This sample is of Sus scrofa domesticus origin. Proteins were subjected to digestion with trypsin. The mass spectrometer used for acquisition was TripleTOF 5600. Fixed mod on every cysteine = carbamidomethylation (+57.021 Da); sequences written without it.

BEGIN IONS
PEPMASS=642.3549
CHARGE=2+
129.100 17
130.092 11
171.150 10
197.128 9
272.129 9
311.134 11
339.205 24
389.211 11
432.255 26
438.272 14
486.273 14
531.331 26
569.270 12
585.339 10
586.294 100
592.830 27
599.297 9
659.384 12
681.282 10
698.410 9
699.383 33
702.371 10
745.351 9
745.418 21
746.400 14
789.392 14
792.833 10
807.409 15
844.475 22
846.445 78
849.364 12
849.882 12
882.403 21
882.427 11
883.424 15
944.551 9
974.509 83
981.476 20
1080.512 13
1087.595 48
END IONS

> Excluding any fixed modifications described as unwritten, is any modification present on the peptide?
Negative.

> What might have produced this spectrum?
VPLQFLPNEAR
Confidence: fairly confident, 90%
Alternative assignments: -

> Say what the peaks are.
b2 at 197.128, int. PLQ at 339.205, b4 at 438.272, int. PLQF at 486.273, y5-NH3 at 569.270, b5 at 585.339, y5 at 586.294, y10^2+ at 592.830, y6 at 699.383, y7 at 846.445, y8 at 974.509, y9 at 1087.595

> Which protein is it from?
NADH dehydrogenase [ubiquinone] 1 subunit C2 (NDUFC2, A0A4X1UCN9), residues 11 to 21.